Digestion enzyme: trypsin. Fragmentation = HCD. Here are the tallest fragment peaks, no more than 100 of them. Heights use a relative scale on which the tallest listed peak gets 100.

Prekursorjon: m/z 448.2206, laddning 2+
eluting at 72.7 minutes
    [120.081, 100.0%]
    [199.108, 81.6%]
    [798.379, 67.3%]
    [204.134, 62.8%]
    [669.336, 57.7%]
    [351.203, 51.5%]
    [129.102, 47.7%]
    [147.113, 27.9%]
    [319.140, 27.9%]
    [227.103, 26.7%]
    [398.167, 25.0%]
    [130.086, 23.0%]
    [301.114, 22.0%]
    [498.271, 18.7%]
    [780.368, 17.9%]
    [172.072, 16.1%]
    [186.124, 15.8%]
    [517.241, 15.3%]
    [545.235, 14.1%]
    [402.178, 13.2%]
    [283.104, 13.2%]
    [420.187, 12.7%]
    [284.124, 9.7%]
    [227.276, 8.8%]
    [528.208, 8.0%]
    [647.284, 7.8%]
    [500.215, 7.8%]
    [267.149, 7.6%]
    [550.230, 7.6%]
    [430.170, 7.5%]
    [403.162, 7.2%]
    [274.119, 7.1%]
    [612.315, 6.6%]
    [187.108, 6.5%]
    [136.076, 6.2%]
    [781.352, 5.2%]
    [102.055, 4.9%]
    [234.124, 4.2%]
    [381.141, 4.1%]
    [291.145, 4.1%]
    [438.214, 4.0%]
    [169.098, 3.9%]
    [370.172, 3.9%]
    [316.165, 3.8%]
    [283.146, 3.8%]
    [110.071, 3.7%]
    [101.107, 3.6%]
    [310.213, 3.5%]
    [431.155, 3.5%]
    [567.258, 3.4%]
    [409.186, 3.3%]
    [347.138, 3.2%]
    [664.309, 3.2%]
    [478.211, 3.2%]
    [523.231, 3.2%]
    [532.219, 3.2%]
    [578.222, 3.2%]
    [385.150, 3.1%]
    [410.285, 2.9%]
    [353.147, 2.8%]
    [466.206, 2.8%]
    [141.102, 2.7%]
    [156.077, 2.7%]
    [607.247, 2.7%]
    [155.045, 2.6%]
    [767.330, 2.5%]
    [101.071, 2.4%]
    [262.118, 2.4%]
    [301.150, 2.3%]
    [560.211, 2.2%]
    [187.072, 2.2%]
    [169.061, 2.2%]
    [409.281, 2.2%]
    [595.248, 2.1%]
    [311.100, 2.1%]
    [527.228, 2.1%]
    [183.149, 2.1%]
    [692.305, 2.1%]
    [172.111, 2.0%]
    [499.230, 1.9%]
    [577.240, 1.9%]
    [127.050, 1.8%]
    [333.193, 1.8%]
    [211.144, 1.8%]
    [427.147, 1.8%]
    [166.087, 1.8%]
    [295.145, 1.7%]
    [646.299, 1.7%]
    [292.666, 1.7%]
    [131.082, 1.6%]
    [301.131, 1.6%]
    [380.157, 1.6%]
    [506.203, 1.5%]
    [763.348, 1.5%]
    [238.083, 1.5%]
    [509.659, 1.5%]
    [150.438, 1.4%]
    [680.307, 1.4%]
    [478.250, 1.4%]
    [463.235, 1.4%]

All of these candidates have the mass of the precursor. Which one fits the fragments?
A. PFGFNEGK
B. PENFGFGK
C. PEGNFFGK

PEGNFFGK, option C. Matched b and y fragment ions: 4 for A, 8 for B and 12 for C.

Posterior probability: 0.99
Peak annotations: immonium K 101.107, immonium E 102.055, immonium F 120.081, y1-H2O 129.102, y1-NH3 130.086, y1 147.113, internal EG-H2O 169.061, internal GN 172.072, y2-H2O 186.124, internal EG 187.072, y2-NH3 187.108, a2 199.108, y2 204.134, b2 227.103, internal NF-CO 234.124, internal NF 262.118, internal FF-CO 267.149, internal EGN-H2O 283.104, b3 284.124, internal FF 295.145, internal EGN 301.114, internal GNF 319.140, y3-H2O 333.193, y3 351.203, a4 370.172, b4-H2O 380.157, b4-NH3 381.141, b4 398.167, internal NFF 409.186, internal GNFF 466.206, y4 498.271, a5 517.241, b5-H2O 527.228, b5-NH3 528.208, b5 545.235, y5 612.315, a6 664.309, y6 669.336, b6 692.305, y7-H2O 780.368, y7-NH3 781.352, y7 798.379